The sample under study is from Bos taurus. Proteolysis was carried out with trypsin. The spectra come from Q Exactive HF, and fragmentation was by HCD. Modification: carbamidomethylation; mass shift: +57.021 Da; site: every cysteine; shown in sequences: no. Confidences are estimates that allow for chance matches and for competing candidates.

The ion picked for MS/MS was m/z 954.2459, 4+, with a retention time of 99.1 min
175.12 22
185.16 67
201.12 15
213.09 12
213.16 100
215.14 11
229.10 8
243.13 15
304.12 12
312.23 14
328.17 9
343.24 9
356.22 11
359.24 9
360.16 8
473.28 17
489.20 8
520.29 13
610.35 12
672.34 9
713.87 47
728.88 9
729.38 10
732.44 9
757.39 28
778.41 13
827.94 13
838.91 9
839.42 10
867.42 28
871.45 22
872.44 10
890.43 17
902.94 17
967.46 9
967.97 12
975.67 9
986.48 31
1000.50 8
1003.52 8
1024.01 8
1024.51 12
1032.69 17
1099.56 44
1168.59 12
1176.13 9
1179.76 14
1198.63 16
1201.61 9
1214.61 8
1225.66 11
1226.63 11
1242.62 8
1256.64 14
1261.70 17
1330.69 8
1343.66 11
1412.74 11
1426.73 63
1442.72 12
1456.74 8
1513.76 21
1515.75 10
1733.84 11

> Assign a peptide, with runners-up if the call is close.
VLVTGGAGYIGSHTVLELLEAGYSPMVIDNFHNAIR (prob. 99%)

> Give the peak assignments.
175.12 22 y1
185.16 67 a2
201.12 15 int(VT)
213.09 12 ?
213.16 100 b2
215.14 11 int(LE-CO)
229.10 8 int(PM)
243.13 15 int(LE)
304.12 12 ?
312.23 14 b3
328.17 9 int(PMV)
343.24 9 ?
356.22 11 int(LEL)
359.24 9 y3
360.16 8 ?
473.28 17 y4
489.20 8 ?
520.29 13 ?
610.35 12 y5
672.34 9 ?
713.87 47 y12++
728.88 9 ?
729.38 10 ?
732.44 9 ?
757.39 28 y13++
778.41 13 ?
827.94 13 b17++
838.91 9 y14++
839.42 10 y14++ isotope
867.42 28 y15++
871.45 22 y7
872.44 10 ?
890.43 17 ?
902.94 17 y16++
967.46 9 y17++
967.97 12 y17++ isotope
975.67 9 ?
986.48 31 y8
1000.50 8 ?
1003.52 8 ?
1024.01 8 y18++
1024.51 12 y18++ isotope
1032.69 17 ?
1099.56 44 y9
1168.59 12 ?
1176.13 9 ?
1179.76 14 ?
1198.63 16 y10
1201.61 9 y21++
1214.61 8 ?
1225.66 11 ?
1226.63 11 ?
1242.62 8 ?
1256.64 14 ?
1261.70 17 ?
1330.69 8 ?
1343.66 11 ?
1412.74 11 b15
1426.73 63 y12
1442.72 12 ?
1456.74 8 ?
1513.76 21 y13
1515.75 10 ?
1733.84 11 y15

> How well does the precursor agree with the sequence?
The calculated m/z is 954.2463, so the error is -0.4 ppm.

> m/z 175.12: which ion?
m/z 175.12 represents y1, namely the last residue (R), charge 1+.

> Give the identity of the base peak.
The m/z 213.16 peak is b2, meaning the first 2 residues (VL), charge 1+.

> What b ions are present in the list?
b2, b3, b15 and b17.